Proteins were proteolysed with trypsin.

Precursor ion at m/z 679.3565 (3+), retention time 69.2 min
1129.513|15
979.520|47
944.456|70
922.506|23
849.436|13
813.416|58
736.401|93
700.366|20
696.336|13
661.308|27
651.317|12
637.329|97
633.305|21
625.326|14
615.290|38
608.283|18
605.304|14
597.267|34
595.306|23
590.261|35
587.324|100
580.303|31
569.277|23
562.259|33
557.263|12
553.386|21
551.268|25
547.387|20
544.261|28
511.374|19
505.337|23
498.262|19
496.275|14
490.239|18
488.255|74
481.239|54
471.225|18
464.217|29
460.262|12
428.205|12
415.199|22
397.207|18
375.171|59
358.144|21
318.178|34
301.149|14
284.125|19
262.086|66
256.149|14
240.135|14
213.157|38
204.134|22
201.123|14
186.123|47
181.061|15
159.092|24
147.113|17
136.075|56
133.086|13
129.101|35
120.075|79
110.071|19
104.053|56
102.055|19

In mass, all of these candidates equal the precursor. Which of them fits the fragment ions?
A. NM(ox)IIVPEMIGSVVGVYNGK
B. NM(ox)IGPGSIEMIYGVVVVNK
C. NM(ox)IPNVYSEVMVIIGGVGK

Option A, NM(ox)IIVPEMIGSVVGVYNGK. Matched b and y ions: 15 for A, 3 for B and 4 for C.

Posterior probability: 99%
Assignments:
147.113,y1
204.134,y2
318.178,y3
481.239,y4
580.303,y5
637.329,y6
736.401,y7
922.506,y9
979.520,y10
262.086,b2
375.171,b3
488.255,b4
587.324,b5
813.416,b7
944.456,b8
129.101,y1-H2O
186.123,y2-H2O
301.149,y3-NH3
464.217,y4-NH3
358.144,b3-NH3
471.225,b4-NH3
460.262,a4
102.055,Imm-E
104.053,Imm-M
136.075,Imm-Y